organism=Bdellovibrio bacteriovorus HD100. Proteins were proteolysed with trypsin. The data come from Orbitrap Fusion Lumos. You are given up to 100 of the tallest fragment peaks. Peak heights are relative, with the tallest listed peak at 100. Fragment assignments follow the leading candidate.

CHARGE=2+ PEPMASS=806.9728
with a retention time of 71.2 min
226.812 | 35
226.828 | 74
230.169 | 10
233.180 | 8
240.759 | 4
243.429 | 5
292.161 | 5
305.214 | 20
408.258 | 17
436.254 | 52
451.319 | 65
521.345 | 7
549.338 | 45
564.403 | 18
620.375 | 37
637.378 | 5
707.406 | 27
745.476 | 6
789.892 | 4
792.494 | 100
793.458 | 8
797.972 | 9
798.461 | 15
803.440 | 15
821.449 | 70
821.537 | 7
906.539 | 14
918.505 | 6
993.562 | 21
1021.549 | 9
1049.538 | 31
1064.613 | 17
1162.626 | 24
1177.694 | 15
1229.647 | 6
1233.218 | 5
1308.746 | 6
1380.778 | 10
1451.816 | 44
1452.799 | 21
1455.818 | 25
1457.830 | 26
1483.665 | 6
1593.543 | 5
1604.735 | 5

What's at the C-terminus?
That is lysine (K).

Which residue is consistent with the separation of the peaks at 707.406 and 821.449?
The interval measures 114.043 and matches asparagine (N), residue mass 114.043.

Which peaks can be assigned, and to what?
792.49 [y4] | 821.45 [b5] | 451.32 [y1] | 436.25 [b1] | 549.34 [b2] | 620.38 [b3] | 1049.54 [b7] | 707.41 [b4] | 1162.63 [b8] | 993.56 [y6] | 305.21 [intact tag] | 564.40 [y2] | 1064.61 [y7] | 408.26 [a1] | 1177.69 [y8] | 803.44 [b5-H2O] | 798.46 [parent-NH3^2] | 906.54 [y5] | 797.97 [parent-H2O^2] | 1021.55 [a7] | 793.46 [a5] | 521.35 [a2] | 918.51 [b6]

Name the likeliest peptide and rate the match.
{"[TMTpro]-MLASNPMIK[TMTpro]": "99%"}